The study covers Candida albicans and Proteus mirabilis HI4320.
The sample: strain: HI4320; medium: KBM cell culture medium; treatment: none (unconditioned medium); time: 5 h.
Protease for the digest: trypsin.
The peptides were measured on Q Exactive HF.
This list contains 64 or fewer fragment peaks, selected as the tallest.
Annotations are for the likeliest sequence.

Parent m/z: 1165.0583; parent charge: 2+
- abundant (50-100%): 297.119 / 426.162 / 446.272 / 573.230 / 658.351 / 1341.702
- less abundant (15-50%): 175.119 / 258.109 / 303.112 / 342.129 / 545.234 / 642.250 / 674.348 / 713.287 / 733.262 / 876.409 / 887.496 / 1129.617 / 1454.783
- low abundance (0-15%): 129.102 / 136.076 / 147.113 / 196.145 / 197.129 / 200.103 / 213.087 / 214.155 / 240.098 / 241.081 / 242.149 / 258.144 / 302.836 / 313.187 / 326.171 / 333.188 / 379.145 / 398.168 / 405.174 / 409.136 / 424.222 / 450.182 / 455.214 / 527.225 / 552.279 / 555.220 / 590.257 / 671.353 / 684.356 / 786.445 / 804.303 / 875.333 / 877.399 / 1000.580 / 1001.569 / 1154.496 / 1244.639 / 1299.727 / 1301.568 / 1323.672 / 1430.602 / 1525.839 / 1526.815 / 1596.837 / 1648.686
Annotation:
y1 175.12
int(PD) 213.09
int(QE-H2O) 240.10
int(QE) 258.11
b3 297.12
int(C(cam)AA) 303.11
int(LPD) 326.17
y3 333.19
int(PDE) 342.13
int(FC(cam)A) 379.15
a4 398.17
int(QEF) 405.17
b4-NH3 409.14
b4 426.16
y4 446.27
int(FC(cam)AA) 450.18
int(LPDE) 455.21
a5 545.23
b5-H2O 555.22
b5 573.23
y6 658.35
y12^2+ 671.35
int(PDEITK) 684.36
b6 733.26
y7 786.45
b7 804.30
b8 875.33
b16-NH3^2+ 876.41
y8 887.50
y9 1000.58
y10 1129.62
y11 1244.64
y12 1341.70
y13 1454.78
Sequence: (pyro)-QGQEFC(cam)AALPDEITKPDISAR
Confidence in the match: 99%
Other contenders: none found
Formula: C100H157N27O35S | Precursor error: -1.5 ppm | Share of listed intensity explained: 73% | Cleavages seen: 16 of 20 | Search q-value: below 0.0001 | Protein match: DNA topoisomerase (traE, B1VJ64) | Protein positions: 568-588 | Species: Proteus mirabilis | Measured neutral mass: 2328.102 Da | Stretches of unproven order: Q1-Q3, P16-D17, S19-A20